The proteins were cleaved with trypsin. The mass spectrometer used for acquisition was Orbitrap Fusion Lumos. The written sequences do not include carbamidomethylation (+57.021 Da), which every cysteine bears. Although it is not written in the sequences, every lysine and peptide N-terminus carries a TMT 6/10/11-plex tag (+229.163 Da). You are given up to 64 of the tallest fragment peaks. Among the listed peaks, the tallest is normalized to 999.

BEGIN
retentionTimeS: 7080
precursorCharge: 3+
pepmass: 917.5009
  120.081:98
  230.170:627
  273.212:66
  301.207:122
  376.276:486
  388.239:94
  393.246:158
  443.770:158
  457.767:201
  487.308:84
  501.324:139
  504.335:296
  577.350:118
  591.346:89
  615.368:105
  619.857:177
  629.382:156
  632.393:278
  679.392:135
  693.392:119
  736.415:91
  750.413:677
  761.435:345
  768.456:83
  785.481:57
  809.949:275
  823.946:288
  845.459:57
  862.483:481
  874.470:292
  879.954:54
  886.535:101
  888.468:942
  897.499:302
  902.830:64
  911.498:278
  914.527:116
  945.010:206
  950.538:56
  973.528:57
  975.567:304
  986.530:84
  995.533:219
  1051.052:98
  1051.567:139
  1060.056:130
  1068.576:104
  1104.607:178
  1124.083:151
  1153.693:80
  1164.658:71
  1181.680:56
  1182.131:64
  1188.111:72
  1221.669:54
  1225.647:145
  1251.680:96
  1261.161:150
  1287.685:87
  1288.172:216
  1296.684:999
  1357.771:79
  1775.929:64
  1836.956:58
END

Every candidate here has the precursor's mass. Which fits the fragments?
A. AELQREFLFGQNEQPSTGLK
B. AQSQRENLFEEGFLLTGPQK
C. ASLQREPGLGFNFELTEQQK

C. Tally of matched b and y ions: 4 for A, 7 for B and 32 for C.

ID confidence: firm, 99%
What each peak is: [(376.28, "y1"), (504.34, "y2"), (632.39, "y3"), (761.44, "y4"), (862.48, "y5"), (975.57, "y6"), (1104.61, "y7"), (1251.68, "y8"), (1836.96, "y14"), (1182.13, "y18²⁺"), (1225.65, "y19²⁺"), (301.21, "b1"), (388.24, "b2"), (501.32, "b3"), (629.38, "b4"), (785.48, "b5"), (393.25, "b5²⁺"), (914.53, "b6"), (457.77, "b6²⁺"), (1181.68, "b9"), (591.35, "b9²⁺"), (619.86, "b10²⁺"), (693.39, "b11²⁺"), (750.41, "b12²⁺"), (823.95, "b13²⁺"), (1775.93, "b14"), (888.47, "b14²⁺"), (945.01, "b15²⁺"), (995.53, "b16²⁺"), (1060.06, "b17²⁺"), (1124.08, "b18²⁺"), (1188.11, "b19²⁺"), (487.31, "y2-NH3"), (615.37, "y3-NH3"), (845.46, "y5-NH3"), (768.46, "b5-NH3"), (897.50, "b6-NH3"), (1051.57, "b8-NH3"), (1164.66, "b9-NH3"), (1221.67, "b10-NH3"), (879.95, "b14-NH3²⁺"), (986.53, "b16-H2O²⁺"), (1051.05, "b17-H2O²⁺"), (273.21, "a1"), (886.54, "a6"), (1153.69, "a9"), (911.50, "prec-H2O³⁺"), (120.08, "immonium F"), (230.17, "whole tag")]